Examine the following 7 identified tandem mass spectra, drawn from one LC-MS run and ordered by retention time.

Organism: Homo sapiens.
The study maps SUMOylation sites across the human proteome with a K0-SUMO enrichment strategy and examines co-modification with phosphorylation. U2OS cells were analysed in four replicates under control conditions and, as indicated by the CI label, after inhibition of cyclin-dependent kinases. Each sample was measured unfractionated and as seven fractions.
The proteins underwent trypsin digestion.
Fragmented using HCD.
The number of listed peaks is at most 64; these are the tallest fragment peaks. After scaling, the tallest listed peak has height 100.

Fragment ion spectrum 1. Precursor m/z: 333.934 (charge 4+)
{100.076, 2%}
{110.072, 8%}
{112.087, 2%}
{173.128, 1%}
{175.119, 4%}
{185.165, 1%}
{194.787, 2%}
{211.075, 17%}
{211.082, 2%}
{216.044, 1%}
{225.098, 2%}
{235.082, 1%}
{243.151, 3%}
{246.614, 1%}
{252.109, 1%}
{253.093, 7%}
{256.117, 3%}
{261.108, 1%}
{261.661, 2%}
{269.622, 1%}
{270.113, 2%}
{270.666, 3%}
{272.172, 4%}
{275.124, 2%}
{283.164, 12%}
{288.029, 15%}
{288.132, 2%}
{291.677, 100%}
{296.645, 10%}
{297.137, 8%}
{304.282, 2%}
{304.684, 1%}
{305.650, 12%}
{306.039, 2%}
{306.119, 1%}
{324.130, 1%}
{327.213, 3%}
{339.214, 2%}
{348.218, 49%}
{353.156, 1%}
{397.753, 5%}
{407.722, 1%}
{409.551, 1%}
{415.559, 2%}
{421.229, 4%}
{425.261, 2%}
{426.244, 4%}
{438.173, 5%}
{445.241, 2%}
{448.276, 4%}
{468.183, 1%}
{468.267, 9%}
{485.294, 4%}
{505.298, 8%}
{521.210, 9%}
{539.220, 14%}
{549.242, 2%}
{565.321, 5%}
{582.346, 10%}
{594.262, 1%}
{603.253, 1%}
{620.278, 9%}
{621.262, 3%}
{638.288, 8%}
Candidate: ADHNTVLPGRPR
Match probability: 99%
Not ruled out: none in contention
Matched peaks: 110.072 [Imm-H], 112.087 [Imm-R-NH3], 175.119 [y1+], 194.787 [y5+++], 211.075 [b4-NH3++], 225.098 [internal DH-CO], 243.151 [y4++], 252.109 [internal HN], 253.093 [internal DH], 261.108 [b5-H2O++], 270.113 [b5++], 272.172 [y2+], 283.164 [y5-NH3++], 291.677 [y5++], 306.119 [b3-H2O+], 324.130 [b3+], 348.218 [y6++], 353.156 [internal HNT], 397.753 [y7++], 421.229 [y11+++], 438.173 [b4+], 448.276 [y8++], 468.183 [internal DHNT], 468.267 [y4-NH3+], 485.294 [y4+], 505.298 [y9++], 521.210 [b5-H2O+], 539.220 [b5+], 565.321 [y5-NH3+], 582.346 [y5+], 620.278 [b6-H2O+], 621.262 [b6-NH3+], 638.288 [b6+]

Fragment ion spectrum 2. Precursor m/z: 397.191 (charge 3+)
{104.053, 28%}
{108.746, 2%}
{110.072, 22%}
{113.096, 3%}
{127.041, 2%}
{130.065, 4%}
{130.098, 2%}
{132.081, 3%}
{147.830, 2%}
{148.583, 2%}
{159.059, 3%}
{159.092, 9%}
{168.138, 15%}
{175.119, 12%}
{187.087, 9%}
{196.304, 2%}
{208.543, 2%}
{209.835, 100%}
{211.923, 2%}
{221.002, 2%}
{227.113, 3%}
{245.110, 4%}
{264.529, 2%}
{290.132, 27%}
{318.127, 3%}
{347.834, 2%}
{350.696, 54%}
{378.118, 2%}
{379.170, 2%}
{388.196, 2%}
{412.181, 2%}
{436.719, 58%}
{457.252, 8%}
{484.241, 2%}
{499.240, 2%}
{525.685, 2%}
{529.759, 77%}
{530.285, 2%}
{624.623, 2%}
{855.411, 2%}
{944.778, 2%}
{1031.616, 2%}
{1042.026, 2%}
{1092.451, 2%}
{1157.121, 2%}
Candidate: MWGDSRPANR
Match probability: 99%
Not ruled out: none in contention
Matched peaks: 104.053 [Imm-M], 159.092 [Imm-W], 175.119 [y1+], 290.132 [a2+], 318.127 [b2+], 350.696 [y6++], 436.719 [y8++], 457.252 [y4+], 529.759 [y9++], 855.411 [y8-NH3+]

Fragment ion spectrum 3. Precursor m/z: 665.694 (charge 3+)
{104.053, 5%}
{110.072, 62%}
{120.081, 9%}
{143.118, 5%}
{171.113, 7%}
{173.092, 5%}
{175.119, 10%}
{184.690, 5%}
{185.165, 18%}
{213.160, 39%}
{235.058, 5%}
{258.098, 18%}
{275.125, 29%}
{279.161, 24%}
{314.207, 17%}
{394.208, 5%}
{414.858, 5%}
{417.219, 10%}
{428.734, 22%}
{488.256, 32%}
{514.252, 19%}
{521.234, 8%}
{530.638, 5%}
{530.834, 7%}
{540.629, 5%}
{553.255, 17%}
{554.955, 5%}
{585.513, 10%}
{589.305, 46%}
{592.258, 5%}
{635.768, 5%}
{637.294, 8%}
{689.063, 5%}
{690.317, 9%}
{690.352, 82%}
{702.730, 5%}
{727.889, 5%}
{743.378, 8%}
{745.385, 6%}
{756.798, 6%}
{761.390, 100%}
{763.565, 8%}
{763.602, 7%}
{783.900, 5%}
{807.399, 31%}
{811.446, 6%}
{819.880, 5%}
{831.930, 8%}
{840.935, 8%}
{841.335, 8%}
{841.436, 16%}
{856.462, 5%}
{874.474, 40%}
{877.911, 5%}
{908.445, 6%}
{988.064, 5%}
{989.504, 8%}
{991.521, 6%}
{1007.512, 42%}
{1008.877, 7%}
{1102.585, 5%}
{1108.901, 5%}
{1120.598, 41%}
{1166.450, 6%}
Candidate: VLTPPQAAGDGILATTANQR selected as M+1
Match probability: 90%
Not ruled out: none in contention
Matched peaks: 143.118 [internal GI-CO], 171.113 [internal GI], 173.092 [internal AT], 175.119 [y1+], 185.165 [a2+], 213.160 [b2+], 314.207 [b3+], 394.208 [internal PPQA], 417.219 [y3+], 428.734 [y8-H2O++], 488.256 [y4+], 589.305 [y5+], 690.352 [y6+], 743.378 [y7-H2O+], 761.390 [y7+], 783.900 [y16-NH3++], 831.930 [y17-H2O++], 840.935 [y17++], 841.436 [y17++ 13C], 856.462 [y8-H2O+], 874.474 [y8+], 989.504 [b11-H2O+], 1007.512 [b11+], 1102.585 [b12-H2O+], 1120.598 [b12+]

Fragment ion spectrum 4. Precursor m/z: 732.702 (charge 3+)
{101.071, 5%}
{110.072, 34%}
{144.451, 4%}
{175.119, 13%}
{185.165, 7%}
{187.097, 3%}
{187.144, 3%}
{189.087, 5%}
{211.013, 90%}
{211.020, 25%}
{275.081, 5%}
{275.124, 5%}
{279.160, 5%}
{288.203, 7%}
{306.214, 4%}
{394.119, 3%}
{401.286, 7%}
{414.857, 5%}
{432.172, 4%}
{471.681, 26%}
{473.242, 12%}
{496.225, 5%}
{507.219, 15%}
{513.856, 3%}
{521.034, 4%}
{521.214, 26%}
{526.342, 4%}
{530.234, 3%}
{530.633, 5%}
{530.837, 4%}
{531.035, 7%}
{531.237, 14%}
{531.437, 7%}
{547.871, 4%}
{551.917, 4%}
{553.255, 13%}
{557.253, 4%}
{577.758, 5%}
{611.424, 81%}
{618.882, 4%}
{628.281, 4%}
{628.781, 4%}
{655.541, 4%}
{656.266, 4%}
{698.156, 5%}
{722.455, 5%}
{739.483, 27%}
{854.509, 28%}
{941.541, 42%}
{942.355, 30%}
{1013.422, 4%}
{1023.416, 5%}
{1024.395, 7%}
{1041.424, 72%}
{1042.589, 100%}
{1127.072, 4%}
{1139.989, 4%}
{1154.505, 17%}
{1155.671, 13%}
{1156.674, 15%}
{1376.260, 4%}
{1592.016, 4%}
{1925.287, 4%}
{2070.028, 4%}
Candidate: C[+57.0215]NLHMN[+0.9840]GNVITSDQPILLR
Match probability: 85%
Not ruled out: C[+57.0215]NLHMNGN[+0.9840]VITSDQPILLR 10%
Localization is not certain.
Matched peaks (top candidate): 101.071 [Imm-Q], 110.072 [Imm-H], 175.119 [y1+], 189.087 [internal TS], 275.081 [b2+], 288.203 [y2+], 306.214 [y5++], 401.286 [y3+], 432.172 [internal TSDQ], 471.681 [b8++], 521.214 [b9++], 577.758 [b10++], 611.424 [y5+], 628.281 [b11++], 628.781 [b11++ 13C], 656.266 [b5+], 722.455 [y6-NH3+], 739.483 [y6+], 854.509 [y7+], 941.541 [y8+], 942.355 [b8+], 1013.422 [a9+], 1023.416 [b9-H2O+], 1024.395 [b9-NH3+], 1041.424 [b9+], 1042.589 [y9+], 1154.505 [b10+], 1155.671 [y10+], 1156.674 [y10+ 13C]

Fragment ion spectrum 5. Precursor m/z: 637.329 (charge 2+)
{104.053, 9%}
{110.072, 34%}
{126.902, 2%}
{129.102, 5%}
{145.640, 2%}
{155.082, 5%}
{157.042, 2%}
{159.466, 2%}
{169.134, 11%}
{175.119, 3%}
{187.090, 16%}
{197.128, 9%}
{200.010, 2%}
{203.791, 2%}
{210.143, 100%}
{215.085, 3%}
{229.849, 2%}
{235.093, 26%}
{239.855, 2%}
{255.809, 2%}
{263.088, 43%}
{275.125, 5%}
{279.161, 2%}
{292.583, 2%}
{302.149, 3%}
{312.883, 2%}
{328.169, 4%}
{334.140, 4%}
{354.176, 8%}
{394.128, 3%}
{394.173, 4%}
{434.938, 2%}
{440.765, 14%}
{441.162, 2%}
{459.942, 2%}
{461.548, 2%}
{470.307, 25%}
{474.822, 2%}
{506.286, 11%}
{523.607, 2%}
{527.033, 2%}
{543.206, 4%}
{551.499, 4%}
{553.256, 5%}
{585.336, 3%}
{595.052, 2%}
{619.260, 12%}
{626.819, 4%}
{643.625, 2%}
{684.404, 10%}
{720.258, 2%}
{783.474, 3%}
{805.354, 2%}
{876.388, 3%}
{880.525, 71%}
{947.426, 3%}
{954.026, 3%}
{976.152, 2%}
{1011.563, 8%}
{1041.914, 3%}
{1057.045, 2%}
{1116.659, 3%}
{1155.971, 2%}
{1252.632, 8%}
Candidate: MMMPVVDPVVR
Match probability: 99%
Not ruled out: none in contention
Matched peaks: 104.053 [Imm-M], 169.134 [internal PV-CO], 175.119 [y1+], 197.128 [internal PV], 235.093 [a2+], 263.088 [b2+], 328.169 [internal MPV], 394.128 [b3+], 440.765 [y8++], 470.307 [y4+], 506.286 [y9++], 585.336 [y5+], 684.404 [y6+], 783.474 [y7+], 880.525 [y8+], 1011.563 [y9+]

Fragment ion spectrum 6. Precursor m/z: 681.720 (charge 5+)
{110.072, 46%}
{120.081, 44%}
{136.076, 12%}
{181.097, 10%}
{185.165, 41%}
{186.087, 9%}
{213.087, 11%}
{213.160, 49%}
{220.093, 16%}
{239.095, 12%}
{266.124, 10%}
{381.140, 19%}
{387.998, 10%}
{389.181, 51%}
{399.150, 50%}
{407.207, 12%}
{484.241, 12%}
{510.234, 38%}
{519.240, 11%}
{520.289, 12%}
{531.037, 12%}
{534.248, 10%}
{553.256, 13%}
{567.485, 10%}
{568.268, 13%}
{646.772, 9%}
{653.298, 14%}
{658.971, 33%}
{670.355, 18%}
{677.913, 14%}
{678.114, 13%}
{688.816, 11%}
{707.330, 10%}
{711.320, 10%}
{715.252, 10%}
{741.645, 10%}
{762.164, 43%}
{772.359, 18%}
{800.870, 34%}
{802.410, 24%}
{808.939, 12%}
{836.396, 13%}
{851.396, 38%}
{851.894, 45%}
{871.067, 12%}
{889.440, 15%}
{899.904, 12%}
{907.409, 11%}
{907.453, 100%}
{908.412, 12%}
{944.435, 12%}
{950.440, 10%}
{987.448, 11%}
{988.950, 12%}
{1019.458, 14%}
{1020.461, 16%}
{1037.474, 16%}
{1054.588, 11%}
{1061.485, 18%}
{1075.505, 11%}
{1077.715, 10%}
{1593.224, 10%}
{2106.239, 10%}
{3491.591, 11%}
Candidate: QETGIAGHPTYQFSANTGPAHYMTEGHLTMR selected as M+1
Match probability: 90%
Not ruled out: none in contention
Matched peaks: 110.072 [Imm-H], 120.081 [Imm-F], 136.076 [Imm-Y], 266.124 [internal AGH], 389.181 [b8-NH3++], 399.150 [b4-NH3+], 407.207 [y3+], 520.289 [y4+], 534.248 [y14+++], 677.913 [precursor-H2O^5], 678.114 [precursor-NH3^5], 707.330 [b13-NH3++], 772.359 [y13++], 800.870 [y14++], 851.396 [y15++], 851.894 [b16++], 899.904 [y16-NH3++], 908.412 [y16++], 987.448 [y18++], 1075.505 [y9+]

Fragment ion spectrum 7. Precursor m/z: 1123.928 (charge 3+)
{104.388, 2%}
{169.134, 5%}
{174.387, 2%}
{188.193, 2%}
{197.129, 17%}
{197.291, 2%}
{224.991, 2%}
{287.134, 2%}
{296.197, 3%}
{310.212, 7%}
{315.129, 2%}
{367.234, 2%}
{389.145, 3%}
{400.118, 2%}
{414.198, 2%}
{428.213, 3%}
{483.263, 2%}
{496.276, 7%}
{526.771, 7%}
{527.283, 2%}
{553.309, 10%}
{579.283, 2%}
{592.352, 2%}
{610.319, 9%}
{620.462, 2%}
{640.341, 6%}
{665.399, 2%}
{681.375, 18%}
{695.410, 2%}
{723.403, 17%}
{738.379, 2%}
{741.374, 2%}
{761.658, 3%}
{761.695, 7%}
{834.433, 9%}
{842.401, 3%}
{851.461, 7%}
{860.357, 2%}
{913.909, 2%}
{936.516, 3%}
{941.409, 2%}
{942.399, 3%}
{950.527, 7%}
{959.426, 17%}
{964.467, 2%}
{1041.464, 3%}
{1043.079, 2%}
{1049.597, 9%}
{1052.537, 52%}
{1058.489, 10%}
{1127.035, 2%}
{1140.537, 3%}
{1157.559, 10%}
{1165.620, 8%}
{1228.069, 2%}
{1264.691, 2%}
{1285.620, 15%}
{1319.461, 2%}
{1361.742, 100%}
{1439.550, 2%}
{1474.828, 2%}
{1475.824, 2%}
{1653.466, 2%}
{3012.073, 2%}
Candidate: ATMAQNENVVVQPVVAENIPVIPLSDSPPPSR selected as M+1
Match probability: 85%
Not ruled out: something else 15%
Matched peaks: 169.134 [internal PV-CO], 197.129 [internal PV], 296.197 [internal PVV], 310.212 [internal IPV], 315.129 [internal AEN], 367.234 [internal PVVA], 414.198 [internal VAEN], 428.213 [internal AENI], 496.276 [internal PVVAE], 526.771 [y10++], 553.309 [y5+], 610.319 [internal PVVAEN], 640.341 [y6+], 681.375 [y13++], 842.401 [y8+], 860.357 [b8+], 941.409 [b9-H2O+], 942.399 [b9-NH3+], 959.426 [b9+], 1041.464 [b10-NH3+], 1052.537 [y10+], 1058.489 [b10+], 1140.537 [b11-NH3+], 1157.559 [b11+], 1165.620 [y11+], 1264.691 [y12+], 1285.620 [b12+], 1361.742 [y13+], 1474.828 [y14+], 1475.824 [y14+ 13C]